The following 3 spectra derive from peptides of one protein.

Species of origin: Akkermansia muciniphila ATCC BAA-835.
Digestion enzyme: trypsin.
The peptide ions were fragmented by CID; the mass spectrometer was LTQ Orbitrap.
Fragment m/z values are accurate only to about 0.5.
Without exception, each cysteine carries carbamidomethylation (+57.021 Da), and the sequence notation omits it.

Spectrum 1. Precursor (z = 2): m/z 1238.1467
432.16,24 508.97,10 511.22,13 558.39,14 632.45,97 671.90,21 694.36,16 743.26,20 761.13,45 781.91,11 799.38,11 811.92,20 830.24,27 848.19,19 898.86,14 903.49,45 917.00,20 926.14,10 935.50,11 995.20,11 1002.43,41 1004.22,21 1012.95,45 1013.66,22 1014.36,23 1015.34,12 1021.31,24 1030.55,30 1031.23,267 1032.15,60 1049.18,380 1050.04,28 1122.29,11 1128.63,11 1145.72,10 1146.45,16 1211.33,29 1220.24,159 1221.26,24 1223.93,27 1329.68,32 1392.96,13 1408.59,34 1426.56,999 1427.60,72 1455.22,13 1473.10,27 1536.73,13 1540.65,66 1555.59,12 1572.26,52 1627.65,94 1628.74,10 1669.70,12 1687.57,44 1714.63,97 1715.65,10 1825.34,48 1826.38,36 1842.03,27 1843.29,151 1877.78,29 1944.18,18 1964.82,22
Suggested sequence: IAALAASYSSNPPTEVDGVTVSGIR
Chance of being right: 0.99
Runners-up: n/a
Ions assigned:
y4	432.16
y6	632.45
y9	903.49
y10	1002.43
y13	1329.68
y14	1426.56
y15	1540.65
y16	1627.65
y17	1714.63
y18	1877.78
y19	1964.82
b8	761.13
b11	1049.18
b12	1146.45
b17	1687.57
y14-H2O	1408.59
b8-H2O	743.26
b9-H2O	830.24
b11-H2O	1031.23
a11	1021.31
b11-H2O iso1	1032.15
b11 iso1	1050.04
y14 iso1	1427.60
y16 iso1	1628.74
y17 iso1	1715.65

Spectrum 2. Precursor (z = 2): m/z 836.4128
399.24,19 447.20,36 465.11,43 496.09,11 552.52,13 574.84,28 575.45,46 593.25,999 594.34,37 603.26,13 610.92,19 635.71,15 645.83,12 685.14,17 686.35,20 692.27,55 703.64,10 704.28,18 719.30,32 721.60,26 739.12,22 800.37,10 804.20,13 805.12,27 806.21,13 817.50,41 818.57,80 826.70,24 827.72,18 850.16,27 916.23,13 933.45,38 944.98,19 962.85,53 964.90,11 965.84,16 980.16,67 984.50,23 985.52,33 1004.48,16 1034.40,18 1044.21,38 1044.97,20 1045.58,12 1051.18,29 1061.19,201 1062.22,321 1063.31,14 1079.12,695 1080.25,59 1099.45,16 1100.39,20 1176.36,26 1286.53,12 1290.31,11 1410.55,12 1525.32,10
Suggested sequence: AYFNDGAQLVPPHDK
Chance of being right: 0.99
Runners-up: n/a
Ions assigned:
y5	593.25
y6	692.27
y7	805.12
y8	933.45
y13++	719.30
b7	739.12
b9	980.16
b10	1079.12
y10-NH3	1044.21
b8-NH3	850.16
b10-NH3	1062.22
b10-H2O or y10	1061.19
y5 iso1	594.34
y7 iso1	806.21
b10-NH3 iso1	1063.31
b10 iso1	1080.25

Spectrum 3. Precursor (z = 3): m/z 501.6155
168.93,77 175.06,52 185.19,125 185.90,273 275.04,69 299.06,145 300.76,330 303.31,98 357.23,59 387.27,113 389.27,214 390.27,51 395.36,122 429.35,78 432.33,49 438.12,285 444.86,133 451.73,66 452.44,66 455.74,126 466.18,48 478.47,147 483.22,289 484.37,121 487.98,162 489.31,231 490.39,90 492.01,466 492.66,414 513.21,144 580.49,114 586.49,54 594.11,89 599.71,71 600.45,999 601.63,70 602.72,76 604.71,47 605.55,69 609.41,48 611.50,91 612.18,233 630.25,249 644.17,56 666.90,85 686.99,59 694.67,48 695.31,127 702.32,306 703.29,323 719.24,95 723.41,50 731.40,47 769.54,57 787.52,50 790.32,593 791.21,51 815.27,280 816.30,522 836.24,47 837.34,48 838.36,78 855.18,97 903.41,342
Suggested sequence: LGKYEQAIPAEKR
Chance of being right: 0.99
Runners-up: n/a
Ions assigned:
y1	175.06
y2	303.31
y3	432.33
y5	600.45
y5++	300.76
y6++	357.23
y10++	602.72
y11++	666.90
b3	299.06
b6	719.24
b7	790.32
b8	903.41
b8++	452.44
y12++ or y6-H2O	695.31
y5 iso1	601.63
b7 iso1	791.21

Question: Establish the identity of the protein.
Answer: Phosphoglucomutase/phosphomannomutase alpha/beta/alpha domain I (Amuc_0155, B2ULV5).

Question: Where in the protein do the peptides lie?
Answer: AYFNDGAQLVPPHDK (208-222), LGKYEQAIPAEKR (437-449), IAALAASYSSNPPTEVDGVTVSGIR (545-569).

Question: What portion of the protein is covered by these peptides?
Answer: 53 of its 651 residues (8%).